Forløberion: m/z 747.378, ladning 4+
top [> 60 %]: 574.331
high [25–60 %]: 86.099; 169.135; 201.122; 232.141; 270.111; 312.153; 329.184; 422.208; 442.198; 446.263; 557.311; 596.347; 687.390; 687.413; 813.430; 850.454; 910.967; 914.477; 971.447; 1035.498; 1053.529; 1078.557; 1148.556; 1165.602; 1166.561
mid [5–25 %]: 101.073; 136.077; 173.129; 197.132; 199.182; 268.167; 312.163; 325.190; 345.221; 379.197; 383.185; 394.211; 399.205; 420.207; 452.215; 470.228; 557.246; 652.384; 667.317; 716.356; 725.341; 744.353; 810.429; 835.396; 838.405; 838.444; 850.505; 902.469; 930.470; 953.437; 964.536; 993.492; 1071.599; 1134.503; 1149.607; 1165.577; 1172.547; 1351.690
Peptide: TVQPVAMGPDGLPVDASSVSNNYIQTLGR [high, 90%]
Matched intensity: 46% | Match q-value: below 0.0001 | Protein match: Catenin delta-1 (CTNND1, O60716) | Stretches of unproven order: T1-V2, P4-A6, M7-P9, D10-L12, P13-S17, S18-V19, N22-Y23, Q25-T26, G28-R29
Peak assignments: 86.099 Imm-L/I, 136.077 Imm-Y, 173.129 a2, 201.122 b2, 232.141 y2, 268.167 int PVA, 270.111 int GPD, 312.153 b3-NH3, 325.190 int VQP, 329.184 b3, 345.221 y3, 399.205 int PVAM, 470.228 int PVDAS, 557.311 y5-NH3, 574.331 y5, 596.347 b6, 687.413 y6, 910.967 y17(2+), 964.536 y8, 1035.498 b11-H2O, 1053.529 y20(2+), 1078.557 y9, 1148.556 b12-H2O, 1165.602 y10, 1351.690 y12

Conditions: Sample organism: Homo sapiens. Cleaved with trypsin. Data were collected on TripleTOF 5600.